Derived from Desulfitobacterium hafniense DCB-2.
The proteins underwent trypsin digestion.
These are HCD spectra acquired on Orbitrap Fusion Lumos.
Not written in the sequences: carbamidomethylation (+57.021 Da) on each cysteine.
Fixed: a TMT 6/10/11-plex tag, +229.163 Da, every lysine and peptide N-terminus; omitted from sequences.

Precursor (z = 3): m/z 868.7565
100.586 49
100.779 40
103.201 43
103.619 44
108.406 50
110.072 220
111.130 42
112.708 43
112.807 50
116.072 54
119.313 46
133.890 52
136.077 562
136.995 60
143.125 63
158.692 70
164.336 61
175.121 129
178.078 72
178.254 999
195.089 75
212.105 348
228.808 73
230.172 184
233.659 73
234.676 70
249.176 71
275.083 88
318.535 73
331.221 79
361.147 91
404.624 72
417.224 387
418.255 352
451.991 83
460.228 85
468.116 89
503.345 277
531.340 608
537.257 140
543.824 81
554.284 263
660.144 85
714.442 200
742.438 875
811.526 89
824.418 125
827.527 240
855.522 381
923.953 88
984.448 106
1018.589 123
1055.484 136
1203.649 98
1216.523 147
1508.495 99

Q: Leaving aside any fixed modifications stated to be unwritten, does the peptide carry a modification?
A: No reportable modification.

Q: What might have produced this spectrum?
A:
1. TSLPNLYANGECACNGVHGANR 99%

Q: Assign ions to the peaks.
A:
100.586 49 ?
100.779 40 ?
103.201 43 ?
103.619 44 ?
108.406 50 ?
110.072 220 imm H
111.130 42 ?
112.708 43 ?
112.807 50 ?
116.072 54 ?
119.313 46 ?
133.890 52 ?
136.077 562 imm Y
136.995 60 ?
143.125 63 ?
158.692 70 ?
164.336 61 ?
175.121 129 y1
178.078 72 ?
178.254 999 ?
195.089 75 internal HG
212.105 348 internal PN
228.808 73 ?
230.172 184 tag ion
233.659 73 ?
234.676 70 ?
249.176 71 ?
275.083 88 internal CN
318.535 73 ?
331.221 79 b1
361.147 91 ?
404.624 72 ?
417.224 387 y4
418.255 352 b2
451.991 83 ?
460.228 85 ?
468.116 89 ?
503.345 277 a3
531.340 608 b3
537.257 140 y5-17
543.824 81 ?
554.284 263 y5
660.144 85 ?
714.442 200 a5
742.438 875 b5
811.526 89 ?
824.418 125 y8
827.527 240 a6
855.522 381 b6
923.953 88 ?
984.448 106 y9
1018.589 123 b7
1055.484 136 y10
1203.649 98 ?
1216.523 147 ?
1508.495 99 ?

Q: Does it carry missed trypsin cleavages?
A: Missed cleavages: none.

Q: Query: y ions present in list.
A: y1, y4, y5, y8, y9 and y10.

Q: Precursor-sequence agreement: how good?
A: Computed m/z 868.7463, giving +11.7 ppm error.